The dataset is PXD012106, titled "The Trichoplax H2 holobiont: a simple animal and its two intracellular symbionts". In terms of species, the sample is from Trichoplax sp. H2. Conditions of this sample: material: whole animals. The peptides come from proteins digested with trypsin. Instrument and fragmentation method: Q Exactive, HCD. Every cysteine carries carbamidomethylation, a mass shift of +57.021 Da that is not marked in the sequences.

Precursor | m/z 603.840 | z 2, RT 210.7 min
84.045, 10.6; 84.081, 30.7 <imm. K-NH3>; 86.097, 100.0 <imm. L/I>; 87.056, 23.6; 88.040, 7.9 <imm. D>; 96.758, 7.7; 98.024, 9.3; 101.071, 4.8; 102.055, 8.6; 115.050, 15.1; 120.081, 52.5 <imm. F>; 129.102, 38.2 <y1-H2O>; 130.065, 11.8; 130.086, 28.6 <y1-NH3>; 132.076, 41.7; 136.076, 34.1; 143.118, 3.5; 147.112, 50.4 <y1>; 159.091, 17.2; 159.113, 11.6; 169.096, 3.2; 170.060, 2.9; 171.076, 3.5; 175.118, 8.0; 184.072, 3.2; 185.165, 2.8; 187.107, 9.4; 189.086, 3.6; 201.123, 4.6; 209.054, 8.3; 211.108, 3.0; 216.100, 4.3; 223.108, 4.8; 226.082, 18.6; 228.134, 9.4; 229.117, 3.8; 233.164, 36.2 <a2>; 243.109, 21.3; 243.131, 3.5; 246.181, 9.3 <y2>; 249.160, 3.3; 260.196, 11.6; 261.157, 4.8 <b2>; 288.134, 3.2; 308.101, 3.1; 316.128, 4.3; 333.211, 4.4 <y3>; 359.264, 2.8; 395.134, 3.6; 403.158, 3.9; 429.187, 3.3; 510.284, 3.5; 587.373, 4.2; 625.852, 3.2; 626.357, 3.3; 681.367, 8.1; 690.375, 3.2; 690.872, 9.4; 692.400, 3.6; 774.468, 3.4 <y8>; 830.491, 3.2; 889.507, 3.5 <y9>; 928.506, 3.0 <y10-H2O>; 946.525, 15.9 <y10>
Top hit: LFGDSALAVSVK
ID confidence: confident
Other contenders: n/a
Chemical formula: C55H91N13O17
Calculated monoisotopic mass: 1205.6656 Da
Stretches of unproven order: L1-F2, S5-V9